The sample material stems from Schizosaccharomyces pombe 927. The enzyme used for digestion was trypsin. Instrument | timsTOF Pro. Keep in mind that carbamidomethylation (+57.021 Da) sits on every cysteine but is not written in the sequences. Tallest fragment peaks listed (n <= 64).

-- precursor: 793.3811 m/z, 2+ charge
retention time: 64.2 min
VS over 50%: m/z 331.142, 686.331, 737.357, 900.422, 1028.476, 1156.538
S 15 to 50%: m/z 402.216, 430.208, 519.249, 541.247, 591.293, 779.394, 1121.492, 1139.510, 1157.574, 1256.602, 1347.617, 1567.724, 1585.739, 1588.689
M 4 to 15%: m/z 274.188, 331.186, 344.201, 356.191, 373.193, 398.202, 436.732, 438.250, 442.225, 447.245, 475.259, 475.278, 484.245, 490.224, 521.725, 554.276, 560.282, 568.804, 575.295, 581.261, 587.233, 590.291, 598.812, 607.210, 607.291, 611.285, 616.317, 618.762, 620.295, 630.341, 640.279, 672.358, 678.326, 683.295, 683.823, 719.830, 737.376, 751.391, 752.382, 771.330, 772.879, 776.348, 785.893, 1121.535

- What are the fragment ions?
  274.188: y2
331.142: b3
356.191: internal QVQ
402.216: a4
430.208: b4
475.259: y4
541.247: b5-NH3
590.291: y5
683.823: y11-NH3²⁺
686.331: b6
737.357: y6
900.422: y7
1028.476: y8
1139.510: y9-NH3
1156.538: y9
1585.739: precursor

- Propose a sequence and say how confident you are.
  * MAQVQQYFDNSVR - confident

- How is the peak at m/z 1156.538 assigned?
  mz=1156.538; ion=y9; description=the last 9 residues (QQYFDNSVR), charge 1+

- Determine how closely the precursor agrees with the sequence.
  Since the calculated m/z is 793.3750, the error works out to +7.7 ppm.

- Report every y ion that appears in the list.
  y2, y4, y5, y6, y7, y8 and y9.

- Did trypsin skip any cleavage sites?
  Missed sites: 0.